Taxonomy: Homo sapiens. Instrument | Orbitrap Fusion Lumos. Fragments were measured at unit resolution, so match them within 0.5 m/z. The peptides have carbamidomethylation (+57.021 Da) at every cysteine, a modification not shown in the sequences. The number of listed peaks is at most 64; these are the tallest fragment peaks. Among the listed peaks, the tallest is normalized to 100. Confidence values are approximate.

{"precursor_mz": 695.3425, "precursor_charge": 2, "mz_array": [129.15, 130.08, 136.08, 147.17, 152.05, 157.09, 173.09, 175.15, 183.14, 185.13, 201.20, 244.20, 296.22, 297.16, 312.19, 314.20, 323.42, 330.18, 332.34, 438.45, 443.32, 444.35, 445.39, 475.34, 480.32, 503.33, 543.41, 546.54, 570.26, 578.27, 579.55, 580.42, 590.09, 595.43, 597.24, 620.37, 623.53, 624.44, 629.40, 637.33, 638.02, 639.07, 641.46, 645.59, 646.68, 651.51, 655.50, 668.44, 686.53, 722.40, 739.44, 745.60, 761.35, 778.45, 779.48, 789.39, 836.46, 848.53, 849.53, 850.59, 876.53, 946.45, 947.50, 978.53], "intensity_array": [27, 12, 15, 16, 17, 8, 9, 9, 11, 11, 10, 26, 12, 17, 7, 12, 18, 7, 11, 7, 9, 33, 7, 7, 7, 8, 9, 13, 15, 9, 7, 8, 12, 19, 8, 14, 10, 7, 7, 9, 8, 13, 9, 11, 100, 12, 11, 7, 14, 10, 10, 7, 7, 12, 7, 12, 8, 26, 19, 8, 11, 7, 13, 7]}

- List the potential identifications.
  LSLEAHAGS[Phospho]PSLK
Probability correct: 99%

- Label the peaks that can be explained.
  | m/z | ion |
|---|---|
| 129.15 | y(1)-H2O+ |
| 147.17 | y(1)+ |
| 173.09 | a(2)+ |
| 183.14 | b(2)-H2O+ |
| 201.20 | b(2)+ |
| 296.22 | b(3)-H2O+ |
| 314.20 | b(3)+ |
| 330.18 | y(3)-NH3+ |
| 443.32 | b(4)+ |
| 444.35 | y(4)+ |
| 445.39 | y(4)+ M+1 |
| 546.54 | y(11)-H3PO4++ |
| 595.43 | y(11)++ |
| 639.07 | y(12)++ |
| 641.46 | y(7)-H3PO4+ |
| 646.68 | precursor-H3PO4++ |
| 651.51 | b(6)+ |
| 668.44 | y(6)+ |
| 686.53 | precursor-H2O++ |
| 722.40 | b(7)+ |
| 739.44 | y(7)+ |
| 761.35 | b(8)-H2O+ |
| 778.45 | y(8)-H3PO4+ |
| 779.48 | b(8)+ |
| 848.53 | b(9)-H3PO4+ |
| 876.53 | y(8)+ |
| 946.45 | b(9)+ |
| 947.50 | y(9)+ |
| 978.53 | y(10)-H3PO4+ |